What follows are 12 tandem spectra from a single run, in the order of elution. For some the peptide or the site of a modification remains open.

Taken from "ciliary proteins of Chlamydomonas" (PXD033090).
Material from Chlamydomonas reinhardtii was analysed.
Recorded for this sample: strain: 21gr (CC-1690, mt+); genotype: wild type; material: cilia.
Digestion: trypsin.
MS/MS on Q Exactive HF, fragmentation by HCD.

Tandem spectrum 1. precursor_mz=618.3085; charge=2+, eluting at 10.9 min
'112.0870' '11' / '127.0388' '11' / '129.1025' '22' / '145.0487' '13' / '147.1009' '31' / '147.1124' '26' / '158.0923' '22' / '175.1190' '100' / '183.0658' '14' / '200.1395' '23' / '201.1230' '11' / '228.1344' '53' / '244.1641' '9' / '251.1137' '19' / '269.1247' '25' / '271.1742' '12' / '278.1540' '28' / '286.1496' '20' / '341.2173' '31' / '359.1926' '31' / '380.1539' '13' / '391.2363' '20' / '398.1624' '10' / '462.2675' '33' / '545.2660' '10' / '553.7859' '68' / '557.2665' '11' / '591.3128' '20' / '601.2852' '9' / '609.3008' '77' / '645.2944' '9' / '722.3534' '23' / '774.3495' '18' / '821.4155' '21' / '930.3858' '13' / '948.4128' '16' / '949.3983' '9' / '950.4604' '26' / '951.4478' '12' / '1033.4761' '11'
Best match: not identified

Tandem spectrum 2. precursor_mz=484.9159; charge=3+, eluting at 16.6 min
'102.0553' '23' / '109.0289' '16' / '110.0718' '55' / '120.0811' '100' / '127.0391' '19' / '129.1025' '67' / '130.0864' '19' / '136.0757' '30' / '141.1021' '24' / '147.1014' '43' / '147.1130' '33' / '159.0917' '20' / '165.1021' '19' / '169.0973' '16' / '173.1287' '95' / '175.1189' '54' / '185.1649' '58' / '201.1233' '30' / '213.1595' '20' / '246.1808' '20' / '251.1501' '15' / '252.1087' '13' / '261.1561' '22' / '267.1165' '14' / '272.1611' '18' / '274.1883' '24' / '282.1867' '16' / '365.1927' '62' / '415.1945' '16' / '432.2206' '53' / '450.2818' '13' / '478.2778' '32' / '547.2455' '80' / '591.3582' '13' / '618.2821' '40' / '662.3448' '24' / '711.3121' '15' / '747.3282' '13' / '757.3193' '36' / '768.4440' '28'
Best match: LNHIINEADQER isolated at M+1 [0.99]
PTMs: none
Order taken from the database: L1-H3, Q10-E11
Ion assignments:
'102.0553' '23' (immonium E) / '109.0289' '16' (?) / '110.0718' '55' (immonium H) / '120.0811' '100' (?) / '127.0391' '19' (?) / '129.1025' '67' (?) / '130.0864' '19' (?) / '136.0757' '30' (?) / '141.1021' '24' (?) / '147.1014' '43' (?) / '147.1130' '33' (?) / '159.0917' '20' (?) / '165.1021' '19' (?) / '169.0973' '16' (?) / '173.1287' '95' (?) / '175.1189' '54' (y1) / '185.1649' '58' (?) / '201.1233' '30' (?) / '213.1595' '20' (?) / '246.1808' '20' (?) / '251.1501' '15' (?) / '252.1087' '13' (?) / '261.1561' '22' (?) / '267.1165' '14' (?) / '272.1611' '18' (?) / '274.1883' '24' (?) / '282.1867' '16' (?) / '365.1927' '62' (b3) / '415.1945' '16' (y3-NH3) / '432.2206' '53' (y3) / '450.2818' '13' (a4) / '478.2778' '32' (b4) / '547.2455' '80' (y4) / '591.3582' '13' (b5) / '618.2821' '40' (y5) / '662.3448' '24' (?) / '711.3121' '15' (?) / '747.3282' '13' (y6) / '757.3193' '36' (?) / '768.4440' '28' (?)

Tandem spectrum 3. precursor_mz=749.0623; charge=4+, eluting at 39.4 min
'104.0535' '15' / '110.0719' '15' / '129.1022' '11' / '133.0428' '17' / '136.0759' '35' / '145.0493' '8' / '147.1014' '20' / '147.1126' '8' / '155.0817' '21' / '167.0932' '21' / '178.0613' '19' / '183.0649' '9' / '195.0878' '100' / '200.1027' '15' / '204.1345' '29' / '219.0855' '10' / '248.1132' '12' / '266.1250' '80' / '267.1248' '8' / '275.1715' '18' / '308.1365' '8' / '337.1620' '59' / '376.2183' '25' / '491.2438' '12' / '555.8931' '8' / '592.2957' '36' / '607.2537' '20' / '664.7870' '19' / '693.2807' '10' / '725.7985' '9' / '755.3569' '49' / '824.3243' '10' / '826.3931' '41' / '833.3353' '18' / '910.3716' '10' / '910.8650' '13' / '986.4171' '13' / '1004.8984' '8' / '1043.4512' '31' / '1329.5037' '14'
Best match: GHAAPNN[Deamidated]GEYHYHSEPGMGC[Carbamidomethyl]AYTDTAGK [0.70]; or GHAAPN[Deamidated]NGEYHYHSEPGMGC[Carbamidomethyl]AYTDTAGK [0.15]
Species: Chlamydomonas reinhardtii
Ion assignments, assuming the first:
'104.0535' '15' (immonium M) / '110.0719' '15' (immonium H) / '129.1022' '11' (y1-H2O) / '133.0428' '17' (immonium C(cam)) / '136.0759' '35' (immonium Y) / '145.0493' '8' (?) / '147.1014' '20' (?) / '147.1126' '8' (y1) / '155.0817' '21' (int PG) / '167.0932' '21' (a2) / '178.0613' '19' (?) / '183.0649' '9' (?) / '195.0878' '100' (b2) / '200.1027' '15' (?) / '204.1345' '29' (y2) / '219.0855' '10' (?) / '248.1132' '12' (b3-H2O) / '266.1250' '80' (b3) / '267.1248' '8' (?) / '275.1715' '18' (y3) / '308.1365' '8' (?) / '337.1620' '59' (b4) / '376.2183' '25' (y4) / '491.2438' '12' (y5) / '555.8931' '8' (b15^3) / '592.2957' '36' (y6) / '607.2537' '20' (b17^3) / '664.7870' '19' (y13^2) / '693.2807' '10' (?) / '725.7985' '9' (?) / '755.3569' '49' (y7) / '824.3243' '10' (b15-H2O^2) / '826.3931' '41' (y8) / '833.3353' '18' (b15^2) / '910.3716' '10' (b17^2) / '910.8650' '13' (?) / '986.4171' '13' (y9) / '1004.8984' '8' (?) / '1043.4512' '31' (y10) / '1329.5037' '14' (?)

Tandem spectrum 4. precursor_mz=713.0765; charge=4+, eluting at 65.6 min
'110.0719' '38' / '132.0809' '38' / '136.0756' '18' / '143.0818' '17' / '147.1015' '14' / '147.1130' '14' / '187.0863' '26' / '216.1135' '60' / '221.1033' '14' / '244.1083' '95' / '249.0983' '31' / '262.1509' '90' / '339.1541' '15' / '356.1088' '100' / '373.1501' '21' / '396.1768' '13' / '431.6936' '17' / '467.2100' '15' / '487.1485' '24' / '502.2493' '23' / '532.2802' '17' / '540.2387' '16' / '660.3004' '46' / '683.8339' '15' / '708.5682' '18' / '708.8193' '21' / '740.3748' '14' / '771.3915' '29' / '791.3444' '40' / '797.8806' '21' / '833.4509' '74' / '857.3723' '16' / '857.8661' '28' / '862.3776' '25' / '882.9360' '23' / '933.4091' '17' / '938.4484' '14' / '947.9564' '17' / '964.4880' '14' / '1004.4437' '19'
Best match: QHM[Oxidation]SASYSSGLASHEAALAAAGGHYDSR isolated at M+1 [0.90]
PTMs: oxidation on M3
Species: Chlamydomonas reinhardtii
Order taken from the database: Q1-L18, Y25-D26, S27-R28
Ion assignments:
'110.0719' '38' (immonium H) / '132.0809' '38' (?) / '136.0756' '18' (immonium Y) / '143.0818' '17' (?) / '147.1015' '14' (?) / '147.1130' '14' (?) / '187.0863' '26' (?) / '216.1135' '60' (?) / '221.1033' '14' (?) / '244.1083' '95' (?) / '249.0983' '31' (b2-NH3) / '262.1509' '90' (y2) / '339.1541' '15' (y5^2) / '356.1088' '100' (?) / '373.1501' '21' (?) / '396.1768' '13' (y7^2) / '431.6936' '17' (y8^2) / '467.2100' '15' (y9^2) / '487.1485' '24' (?) / '502.2493' '23' (?) / '532.2802' '17' (?) / '540.2387' '16' (y4) / '660.3004' '46' (?) / '683.8339' '15' (?) / '708.5682' '18' (parent-NH3^4) / '708.8193' '21' (parent-NH3^4 13C) / '740.3748' '14' (?) / '771.3915' '29' (?) / '791.3444' '40' (y7) / '797.8806' '21' (y16-H2O^2) / '833.4509' '74' (?) / '857.3723' '16' (b17-H2O^2) / '857.8661' '28' (b17-NH3^2) / '862.3776' '25' (y8) / '882.9360' '23' (?) / '933.4091' '17' (y9) / '938.4484' '14' (?) / '947.9564' '17' (?) / '964.4880' '14' (?) / '1004.4437' '19' (y10)

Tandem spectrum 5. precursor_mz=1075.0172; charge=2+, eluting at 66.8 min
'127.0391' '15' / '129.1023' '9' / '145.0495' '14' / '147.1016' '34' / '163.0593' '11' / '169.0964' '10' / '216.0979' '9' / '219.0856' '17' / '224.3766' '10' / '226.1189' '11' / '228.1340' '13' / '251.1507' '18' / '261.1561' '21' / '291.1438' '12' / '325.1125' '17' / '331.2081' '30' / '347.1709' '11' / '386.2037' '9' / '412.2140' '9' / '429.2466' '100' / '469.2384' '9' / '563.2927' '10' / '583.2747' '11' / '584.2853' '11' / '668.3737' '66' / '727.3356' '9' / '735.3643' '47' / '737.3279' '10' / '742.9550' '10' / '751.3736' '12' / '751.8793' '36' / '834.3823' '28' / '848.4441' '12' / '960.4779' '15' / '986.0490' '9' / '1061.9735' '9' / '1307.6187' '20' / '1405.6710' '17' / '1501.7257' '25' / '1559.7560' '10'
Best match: GSAVAM[Oxidation]GGPPPPQAMDPAAPANK isolated at M+1 [0.85]
PTMs: oxidation on M6
Order taken from the database: G1-A3, V4-A5, M6-G8, P9-D16, P17-A19, P20-A21, N22-K23
Ion assignments:
'127.0391' '15' (?) / '129.1023' '9' (y1-H2O) / '145.0495' '14' (?) / '147.1016' '34' (?) / '163.0593' '11' (?) / '169.0964' '10' (?) / '216.0979' '9' (b3) / '219.0856' '17' (?) / '224.3766' '10' (?) / '226.1189' '11' (?) / '228.1340' '13' (?) / '251.1507' '18' (?) / '261.1561' '21' (y2) / '291.1438' '12' (?) / '325.1125' '17' (?) / '331.2081' '30' (?) / '347.1709' '11' (?) / '386.2037' '9' (b5) / '412.2140' '9' (y4-NH3) / '429.2466' '100' (y4) / '469.2384' '9' (b6-CH4SO) / '563.2927' '10' (?) / '583.2747' '11' (?) / '584.2853' '11' (?) / '668.3737' '66' (y7) / '727.3356' '9' (?) / '735.3643' '47' (?) / '737.3279' '10' (?) / '742.9550' '10' (?) / '751.3736' '12' (y15^2) / '751.8793' '36' (y15^2 13C) / '834.3823' '28' (?) / '848.4441' '12' (?) / '960.4779' '15' (?) / '986.0490' '9' (?) / '1061.9735' '9' (?) / '1307.6187' '20' (?) / '1405.6710' '17' (?) / '1501.7257' '25' (?) / '1559.7560' '10' (?)

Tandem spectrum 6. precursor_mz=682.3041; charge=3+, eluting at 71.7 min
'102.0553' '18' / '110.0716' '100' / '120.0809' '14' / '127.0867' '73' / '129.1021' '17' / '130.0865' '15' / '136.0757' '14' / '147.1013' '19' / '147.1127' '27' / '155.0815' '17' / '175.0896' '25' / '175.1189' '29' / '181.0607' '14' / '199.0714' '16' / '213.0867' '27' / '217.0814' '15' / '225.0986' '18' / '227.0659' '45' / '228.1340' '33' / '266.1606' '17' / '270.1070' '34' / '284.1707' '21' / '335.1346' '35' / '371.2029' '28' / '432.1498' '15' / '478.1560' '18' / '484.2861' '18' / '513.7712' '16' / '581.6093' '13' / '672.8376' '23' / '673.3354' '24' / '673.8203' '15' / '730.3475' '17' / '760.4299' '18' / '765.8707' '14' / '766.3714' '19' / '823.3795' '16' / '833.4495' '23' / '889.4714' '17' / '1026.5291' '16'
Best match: EDGPDADGNFHEYLLSHK isolated at M+1 [0.65]
Ion assignments:
'102.0553' '18' (a1) / '110.0716' '100' (immonium H) / '120.0809' '14' (immonium F) / '127.0867' '73' (int GP-CO) / '129.1021' '17' (y1-H2O) / '130.0865' '15' (y1-NH3) / '136.0757' '14' (immonium Y) / '147.1013' '19' (?) / '147.1127' '27' (y1) / '155.0815' '17' (int GP) / '175.0896' '25' (?) / '175.1189' '29' (?) / '181.0607' '14' (?) / '199.0714' '16' (?) / '213.0867' '27' (int PD) / '217.0814' '15' (a2) / '225.0986' '18' (int SH) / '227.0659' '45' (b2-H2O) / '228.1340' '33' (?) / '266.1606' '17' (y2-H2O) / '270.1070' '34' (int DGP) / '284.1707' '21' (y2) / '335.1346' '35' (?) / '371.2029' '28' (y3) / '432.1498' '15' (?) / '478.1560' '18' (?) / '484.2861' '18' (y4) / '513.7712' '16' (y8^2) / '581.6093' '13' (y15^3) / '672.8376' '23' (y11^2) / '673.3354' '24' (y11^2 13C) / '673.8203' '15' (?) / '730.3475' '17' (y12^2) / '760.4299' '18' (y6) / '765.8707' '14' (y13^2) / '766.3714' '19' (y13^2 13C) / '823.3795' '16' (y14^2) / '833.4495' '23' (?) / '889.4714' '17' (y7) / '1026.5291' '16' (y8)

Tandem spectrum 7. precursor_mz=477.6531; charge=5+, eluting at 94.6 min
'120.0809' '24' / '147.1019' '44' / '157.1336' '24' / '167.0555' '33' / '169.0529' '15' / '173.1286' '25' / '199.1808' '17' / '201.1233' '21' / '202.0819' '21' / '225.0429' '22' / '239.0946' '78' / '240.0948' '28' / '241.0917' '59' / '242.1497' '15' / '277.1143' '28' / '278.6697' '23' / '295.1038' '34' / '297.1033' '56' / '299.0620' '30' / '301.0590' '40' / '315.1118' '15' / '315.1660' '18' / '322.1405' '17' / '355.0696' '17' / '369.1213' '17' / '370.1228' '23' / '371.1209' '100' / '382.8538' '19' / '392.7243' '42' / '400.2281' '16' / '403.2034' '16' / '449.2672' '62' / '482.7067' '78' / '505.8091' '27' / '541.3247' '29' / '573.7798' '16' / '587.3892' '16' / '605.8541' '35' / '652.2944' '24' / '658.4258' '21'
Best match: PGSRPC[Carbamidomethyl]HDGPIEALLLDRPAGR [0.90]
PTMs: carbamidomethylation on C6
Precursor mass error: +4.7 ppm
Order taken from the database: P1-G9, P10-I11, L16-D17, P19-R22
Ion assignments:
'120.0809' '24' (?) / '147.1019' '44' (?) / '157.1336' '24' (?) / '167.0555' '33' (?) / '169.0529' '15' (?) / '173.1286' '25' (?) / '199.1808' '17' (?) / '201.1233' '21' (?) / '202.0819' '21' (?) / '225.0429' '22' (?) / '239.0946' '78' (?) / '240.0948' '28' (?) / '241.0917' '59' (?) / '242.1497' '15' (?) / '277.1143' '28' (?) / '278.6697' '23' (y5^2) / '295.1038' '34' (?) / '297.1033' '56' (?) / '299.0620' '30' (?) / '301.0590' '40' (?) / '315.1118' '15' (?) / '315.1660' '18' (?) / '322.1405' '17' (b9^3) / '355.0696' '17' (?) / '369.1213' '17' (?) / '370.1228' '23' (?) / '371.1209' '100' (?) / '382.8538' '19' (?) / '392.7243' '42' (y7^2) / '400.2281' '16' (y4) / '403.2034' '16' (?) / '449.2672' '62' (y8^2) / '482.7067' '78' (b9^2) / '505.8091' '27' (y9^2) / '541.3247' '29' (y10^2) / '573.7798' '16' (?) / '587.3892' '16' (?) / '605.8541' '35' (y11^2) / '652.2944' '24' (b12^2) / '658.4258' '21' (?)

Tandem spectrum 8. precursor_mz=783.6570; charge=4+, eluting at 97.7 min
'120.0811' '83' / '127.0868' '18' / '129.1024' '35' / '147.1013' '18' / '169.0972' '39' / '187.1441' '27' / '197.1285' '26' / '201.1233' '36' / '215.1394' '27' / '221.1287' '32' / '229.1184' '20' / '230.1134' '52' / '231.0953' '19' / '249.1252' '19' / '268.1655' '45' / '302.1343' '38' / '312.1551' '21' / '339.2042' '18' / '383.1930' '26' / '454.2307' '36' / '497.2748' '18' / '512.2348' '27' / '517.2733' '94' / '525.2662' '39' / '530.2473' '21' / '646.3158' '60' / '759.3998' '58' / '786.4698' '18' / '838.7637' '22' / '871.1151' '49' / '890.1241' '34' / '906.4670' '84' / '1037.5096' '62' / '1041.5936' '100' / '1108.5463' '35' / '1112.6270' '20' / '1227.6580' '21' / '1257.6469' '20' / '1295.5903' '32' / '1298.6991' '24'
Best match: LTFTGPPNTVRPQPTVKPDYSHTGYEVK isolated at M+2 [0.40]; or LTFTGPPN[Deamidated]TVRPQPTVKPDYSHTGYEVK isolated at M+1 [0.15]
Ion assignments, assuming the first:
'120.0811' '83' (immonium F) / '127.0868' '18' (?) / '129.1024' '35' (y1-H2O) / '147.1013' '18' (?) / '169.0972' '39' (?) / '187.1441' '27' (a2) / '197.1285' '26' (b2-H2O) / '201.1233' '36' (?) / '215.1394' '27' (b2) / '221.1287' '32' (?) / '229.1184' '20' (?) / '230.1134' '52' (?) / '231.0953' '19' (?) / '249.1252' '19' (?) / '268.1655' '45' (?) / '302.1343' '38' (?) / '312.1551' '21' (?) / '339.2042' '18' (?) / '383.1930' '26' (?) / '454.2307' '36' (?) / '497.2748' '18' (?) / '512.2348' '27' (?) / '517.2733' '94' (?) / '525.2662' '39' (?) / '530.2473' '21' (?) / '646.3158' '60' (?) / '759.3998' '58' (?) / '786.4698' '18' (?) / '838.7637' '22' (?) / '871.1151' '49' (?) / '890.1241' '34' (?) / '906.4670' '84' (?) / '1037.5096' '62' (?) / '1041.5936' '100' (?) / '1108.5463' '35' (?) / '1112.6270' '20' (?) / '1227.6580' '21' (?) / '1257.6469' '20' (?) / '1295.5903' '32' (y11) / '1298.6991' '24' (?)

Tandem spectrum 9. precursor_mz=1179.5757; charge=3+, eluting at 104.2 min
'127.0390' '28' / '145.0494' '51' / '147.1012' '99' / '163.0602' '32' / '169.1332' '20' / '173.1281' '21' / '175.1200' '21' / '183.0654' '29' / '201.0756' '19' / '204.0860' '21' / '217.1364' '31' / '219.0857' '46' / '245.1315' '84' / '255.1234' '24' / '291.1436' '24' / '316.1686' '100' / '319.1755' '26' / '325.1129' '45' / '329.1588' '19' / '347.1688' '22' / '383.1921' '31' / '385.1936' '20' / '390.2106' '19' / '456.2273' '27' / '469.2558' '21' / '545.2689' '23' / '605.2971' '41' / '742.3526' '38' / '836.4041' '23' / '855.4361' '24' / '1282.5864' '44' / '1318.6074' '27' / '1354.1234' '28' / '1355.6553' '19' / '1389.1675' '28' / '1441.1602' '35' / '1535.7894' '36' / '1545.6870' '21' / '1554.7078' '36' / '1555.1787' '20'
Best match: LMAISAATAAAGGSTAGSSTGGLSANQSTTSLHNTASGR isolated at M+1 [0.55]; or LMAISAATAAAGGSTAGSSTGGLSAN[Deamidated]QSTTSLHNTASGR [0.25]; or LMAISAATAAAGGSTAGSSTGGLSANQ[Deamidated]STTSLHNTASGR [0.05]
Species: Chlamydomonas reinhardtii
Ion assignments, assuming the first:
'127.0390' '28' (?) / '145.0494' '51' (?) / '147.1012' '99' (?) / '163.0602' '32' (?) / '169.1332' '20' (?) / '173.1281' '21' (?) / '175.1200' '21' (y1) / '183.0654' '29' (?) / '201.0756' '19' (?) / '204.0860' '21' (?) / '217.1364' '31' (a2) / '219.0857' '46' (?) / '245.1315' '84' (b2) / '255.1234' '24' (?) / '291.1436' '24' (?) / '316.1686' '100' (b3) / '319.1755' '26' (y3) / '325.1129' '45' (?) / '329.1588' '19' (?) / '347.1688' '22' (?) / '383.1921' '31' (?) / '385.1936' '20' (?) / '390.2106' '19' (y4) / '456.2273' '27' (?) / '469.2558' '21' (?) / '545.2689' '23' (?) / '605.2971' '41' (y6) / '742.3526' '38' (y7) / '836.4041' '23' (?) / '855.4361' '24' (y8) / '1282.5864' '44' (y28^2) / '1318.6074' '27' (?) / '1354.1234' '28' (?) / '1355.6553' '19' (?) / '1389.1675' '28' (y31^2) / '1441.1602' '35' (?) / '1535.7894' '36' (?) / '1545.6870' '21' (?) / '1554.7078' '36' (?) / '1555.1787' '20' (?)

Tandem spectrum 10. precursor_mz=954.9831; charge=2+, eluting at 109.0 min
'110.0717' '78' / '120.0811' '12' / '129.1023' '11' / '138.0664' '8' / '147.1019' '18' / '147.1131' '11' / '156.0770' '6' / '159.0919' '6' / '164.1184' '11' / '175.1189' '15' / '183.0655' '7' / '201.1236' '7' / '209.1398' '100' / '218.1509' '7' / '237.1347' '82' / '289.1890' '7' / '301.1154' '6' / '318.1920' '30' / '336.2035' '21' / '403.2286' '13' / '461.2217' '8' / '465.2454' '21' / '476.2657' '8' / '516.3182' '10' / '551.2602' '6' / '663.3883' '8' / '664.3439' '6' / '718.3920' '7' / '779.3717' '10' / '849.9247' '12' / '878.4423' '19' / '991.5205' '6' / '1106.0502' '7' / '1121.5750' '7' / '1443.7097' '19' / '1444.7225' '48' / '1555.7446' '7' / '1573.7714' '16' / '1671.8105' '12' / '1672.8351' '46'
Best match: HVVEPEEEQILEIGMR isolated at M+1 [0.90]
PTMs: none
Species: Chlamydomonas reinhardtii
Order taken from the database: H1-V2, P5-I10, L11-E12, I13-M15
Ion assignments:
'110.0717' '78' (immonium H) / '120.0811' '12' (?) / '129.1023' '11' (?) / '138.0664' '8' (?) / '147.1019' '18' (?) / '147.1131' '11' (?) / '156.0770' '6' (?) / '159.0919' '6' (?) / '164.1184' '11' (?) / '175.1189' '15' (y1) / '183.0655' '7' (?) / '201.1236' '7' (?) / '209.1398' '100' (a2) / '218.1509' '7' (?) / '237.1347' '82' (b2) / '289.1890' '7' (?) / '301.1154' '6' (?) / '318.1920' '30' (b3-H2O) / '336.2035' '21' (b3) / '403.2286' '13' (?) / '461.2217' '8' (?) / '465.2454' '21' (b4) / '476.2657' '8' (y4) / '516.3182' '10' (?) / '551.2602' '6' (?) / '663.3883' '8' (?) / '664.3439' '6' (?) / '718.3920' '7' (y6) / '779.3717' '10' (?) / '849.9247' '12' (?) / '878.4423' '19' (?) / '991.5205' '6' (?) / '1106.0502' '7' (?) / '1121.5750' '7' (?) / '1443.7097' '19' (y12) / '1444.7225' '48' (y12 13C) / '1555.7446' '7' (y13-NH3) / '1573.7714' '16' (?) / '1671.8105' '12' (?) / '1672.8351' '46' (?)

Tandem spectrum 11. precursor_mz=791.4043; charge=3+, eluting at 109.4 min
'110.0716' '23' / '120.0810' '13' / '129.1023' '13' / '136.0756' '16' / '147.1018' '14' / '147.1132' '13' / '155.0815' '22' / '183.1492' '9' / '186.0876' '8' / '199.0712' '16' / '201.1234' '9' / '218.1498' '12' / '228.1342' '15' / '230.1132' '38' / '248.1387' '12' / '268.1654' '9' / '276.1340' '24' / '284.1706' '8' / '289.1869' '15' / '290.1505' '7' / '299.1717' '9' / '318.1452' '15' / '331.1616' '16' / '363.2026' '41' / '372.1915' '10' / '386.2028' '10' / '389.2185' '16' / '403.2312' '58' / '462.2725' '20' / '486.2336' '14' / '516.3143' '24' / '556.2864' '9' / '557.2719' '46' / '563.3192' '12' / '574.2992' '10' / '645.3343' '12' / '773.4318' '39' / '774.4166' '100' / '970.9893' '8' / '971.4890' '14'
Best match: LPGYPVTFFAEEHHVYSLHK isolated at M+1 [0.60]
Ion assignments:
'110.0716' '23' (immonium H) / '120.0810' '13' (immonium F) / '129.1023' '13' (y1-H2O) / '136.0756' '16' (immonium Y) / '147.1018' '14' (?) / '147.1132' '13' (y1) / '155.0815' '22' (?) / '183.1492' '9' (a2) / '186.0876' '8' (?) / '199.0712' '16' (?) / '201.1234' '9' (?) / '218.1498' '12' (?) / '228.1342' '15' (?) / '230.1132' '38' (?) / '248.1387' '12' (?) / '268.1654' '9' (b3) / '276.1340' '24' (?) / '284.1706' '8' (y2) / '289.1869' '15' (?) / '290.1505' '7' (?) / '299.1717' '9' (?) / '318.1452' '15' (?) / '331.1616' '16' (?) / '363.2026' '41' (?) / '372.1915' '10' (?) / '386.2028' '10' (?) / '389.2185' '16' (?) / '403.2312' '58' (?) / '462.2725' '20' (?) / '486.2336' '14' (?) / '516.3143' '24' (?) / '556.2864' '9' (?) / '557.2719' '46' (?) / '563.3192' '12' (?) / '574.2992' '10' (?) / '645.3343' '12' (?) / '773.4318' '39' (?) / '774.4166' '100' (?) / '970.9893' '8' (y16^2) / '971.4890' '14' (y16^2 13C)

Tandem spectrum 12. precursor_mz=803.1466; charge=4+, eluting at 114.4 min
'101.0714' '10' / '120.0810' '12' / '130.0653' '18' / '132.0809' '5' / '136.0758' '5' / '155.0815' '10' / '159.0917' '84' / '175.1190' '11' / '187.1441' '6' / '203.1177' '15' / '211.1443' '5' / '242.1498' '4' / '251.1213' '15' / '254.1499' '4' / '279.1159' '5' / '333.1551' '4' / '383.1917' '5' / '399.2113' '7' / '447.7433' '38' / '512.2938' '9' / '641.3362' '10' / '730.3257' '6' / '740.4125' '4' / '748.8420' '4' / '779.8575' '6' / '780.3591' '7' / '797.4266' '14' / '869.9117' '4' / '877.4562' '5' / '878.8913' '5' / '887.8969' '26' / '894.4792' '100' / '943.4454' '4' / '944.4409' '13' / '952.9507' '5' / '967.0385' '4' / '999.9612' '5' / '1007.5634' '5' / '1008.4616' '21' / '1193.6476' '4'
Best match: FMTDTQFSHHQVVTDLQWLPGVEISHR isolated at M+1 [0.98]
PTMs: none
Order taken from the database: F1-M2, T3-V12, T14-D15, G21-V22, S25-H26
Ion assignments:
'101.0714' '10' (immonium Q) / '120.0810' '12' (immonium F) / '130.0653' '18' (?) / '132.0809' '5' (?) / '136.0758' '5' (?) / '155.0815' '10' (int PG) / '159.0917' '84' (immonium W) / '175.1190' '11' (y1) / '187.1441' '6' (?) / '203.1177' '15' (?) / '211.1443' '5' (int LP) / '242.1498' '4' (int LQ) / '251.1213' '15' (a2) / '254.1499' '4' (int PGV) / '279.1159' '5' (b2) / '333.1551' '4' (?) / '383.1917' '5' (int PGVE) / '399.2113' '7' (y3) / '447.7433' '38' (y8^2) / '512.2938' '9' (y4) / '641.3362' '10' (y5) / '730.3257' '6' (b12^2) / '740.4125' '4' (?) / '748.8420' '4' (?) / '779.8575' '6' (b13^2) / '780.3591' '7' (b13^2 13C) / '797.4266' '14' (y7) / '869.9117' '4' (?) / '877.4562' '5' (y8-NH3) / '878.8913' '5' (b15-H2O^2) / '887.8969' '26' (b15^2) / '894.4792' '100' (y8) / '943.4454' '4' (?) / '944.4409' '13' (b16^2) / '952.9507' '5' (?) / '967.0385' '4' (?) / '999.9612' '5' (b17-NH3^2) / '1007.5634' '5' (y9) / '1008.4616' '21' (b17^2) / '1193.6476' '4' (y10)